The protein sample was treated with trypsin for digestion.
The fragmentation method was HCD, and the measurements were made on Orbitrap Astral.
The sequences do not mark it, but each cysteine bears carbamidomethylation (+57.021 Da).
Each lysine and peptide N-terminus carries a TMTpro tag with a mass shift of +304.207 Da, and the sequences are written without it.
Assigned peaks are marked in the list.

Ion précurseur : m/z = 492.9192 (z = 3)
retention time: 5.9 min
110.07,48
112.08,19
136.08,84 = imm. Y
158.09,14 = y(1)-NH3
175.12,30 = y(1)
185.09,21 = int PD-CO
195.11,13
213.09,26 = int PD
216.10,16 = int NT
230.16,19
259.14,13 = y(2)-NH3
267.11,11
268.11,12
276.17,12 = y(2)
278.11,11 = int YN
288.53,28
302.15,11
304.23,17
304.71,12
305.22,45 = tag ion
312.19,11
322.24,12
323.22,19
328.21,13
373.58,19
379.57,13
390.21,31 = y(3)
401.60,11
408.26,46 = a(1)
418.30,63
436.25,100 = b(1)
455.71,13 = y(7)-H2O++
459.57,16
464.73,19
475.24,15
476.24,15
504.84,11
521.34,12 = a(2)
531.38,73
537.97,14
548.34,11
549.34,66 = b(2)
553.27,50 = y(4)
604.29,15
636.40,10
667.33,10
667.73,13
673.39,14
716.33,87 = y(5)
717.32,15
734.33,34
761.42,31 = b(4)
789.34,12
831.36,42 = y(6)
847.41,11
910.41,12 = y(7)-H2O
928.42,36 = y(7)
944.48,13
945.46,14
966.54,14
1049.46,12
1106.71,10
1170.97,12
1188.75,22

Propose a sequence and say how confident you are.
MLPDYYNTR
Probability: 0.99
Other contenders: nothing close

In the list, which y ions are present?
y1, y2, y3, y4, y5, y6 and y7.